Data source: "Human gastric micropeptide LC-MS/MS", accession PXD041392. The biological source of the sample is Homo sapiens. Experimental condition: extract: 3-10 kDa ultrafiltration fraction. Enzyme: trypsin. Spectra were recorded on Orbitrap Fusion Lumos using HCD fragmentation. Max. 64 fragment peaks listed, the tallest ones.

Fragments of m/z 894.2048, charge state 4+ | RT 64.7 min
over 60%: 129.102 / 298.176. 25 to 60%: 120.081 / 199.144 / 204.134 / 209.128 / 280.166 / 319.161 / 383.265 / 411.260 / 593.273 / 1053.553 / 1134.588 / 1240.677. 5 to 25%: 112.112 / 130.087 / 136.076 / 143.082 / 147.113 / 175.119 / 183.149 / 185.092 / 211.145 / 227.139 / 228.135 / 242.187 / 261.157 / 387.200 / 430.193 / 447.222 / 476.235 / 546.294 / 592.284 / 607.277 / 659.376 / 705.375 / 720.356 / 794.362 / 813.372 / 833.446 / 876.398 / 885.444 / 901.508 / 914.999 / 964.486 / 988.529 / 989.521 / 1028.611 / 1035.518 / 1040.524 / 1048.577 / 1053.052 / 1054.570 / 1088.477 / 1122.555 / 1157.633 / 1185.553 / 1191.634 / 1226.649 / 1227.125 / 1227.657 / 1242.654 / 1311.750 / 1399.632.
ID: LKPAFIKPYGTVTAAN(deam)SSFLTDGASAMLIMAEEK
ID confidence: 0.65
Next best: nothing close
Neutral mass: 3572.790 Da
Annotated peaks:
120.081	F immonium
129.102	y1-H2O
130.087	y1-NH3
136.076	Y immonium
147.113	y1
242.187	b2
476.235	y4
607.277	y5
720.356	y6
833.446	y7
964.486	y8
989.521	b19-NH3++
1035.518	y9
1054.570	b20++
1122.555	y10
1226.649	b24++